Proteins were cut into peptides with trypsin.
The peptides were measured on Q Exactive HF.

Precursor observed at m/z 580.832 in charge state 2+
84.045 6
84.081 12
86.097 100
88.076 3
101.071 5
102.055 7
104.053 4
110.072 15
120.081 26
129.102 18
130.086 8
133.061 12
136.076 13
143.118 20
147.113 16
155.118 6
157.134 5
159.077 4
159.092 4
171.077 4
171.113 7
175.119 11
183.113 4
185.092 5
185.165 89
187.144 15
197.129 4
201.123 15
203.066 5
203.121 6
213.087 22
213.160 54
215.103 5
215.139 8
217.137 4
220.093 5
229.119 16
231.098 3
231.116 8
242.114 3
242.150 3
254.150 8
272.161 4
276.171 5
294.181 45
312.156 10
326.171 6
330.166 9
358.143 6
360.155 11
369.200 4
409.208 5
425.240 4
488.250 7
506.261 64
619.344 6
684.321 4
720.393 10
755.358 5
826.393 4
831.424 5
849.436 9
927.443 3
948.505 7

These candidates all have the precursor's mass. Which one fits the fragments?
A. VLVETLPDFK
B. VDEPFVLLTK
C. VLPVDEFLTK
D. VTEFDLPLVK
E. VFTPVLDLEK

Result: A, VLVETLPDFK. b and y ions matched: 9 for A, 2 for B, 3 for C, 3 for D and 1 for E.

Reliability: 99%
Ions assigned: immonium E-H2O at 84.045, immonium K-NH3 at 84.081, immonium L/I at 86.097, immonium E at 102.055, immonium F at 120.081, y1-H2O at 129.102, y1-NH3 at 130.086, y1 at 147.113, int. PD-CO at 185.092, a2 at 185.165, int. TL-CO at 187.144, int. TL-H2O at 197.129, int. VE-CO at 201.123, int. PD at 213.087, b2 at 213.160, int. TL at 215.139, int. VE at 229.119, int. ET at 231.098, y2-H2O at 276.171, y2 at 294.181, int. VET-H2O at 312.156, int. LPD at 326.171, int. VET at 330.166, int. PDF at 360.155, y3 at 409.208, y4-H2O at 488.250, y4 at 506.261, y5 at 619.344, y6 at 720.393, y7-H2O at 831.424, y7 at 849.436, y8 at 948.505
Likely interfering peptide: GITITSAATTAAWEGHR, 3+, precursor 581.63. Ions: b2 at 171.113, y1 at 175.119, b3 at 272.161, y3 at 369.200, y5 at 684.321, y6 at 755.358, y7 at 826.393, y8 at 927.443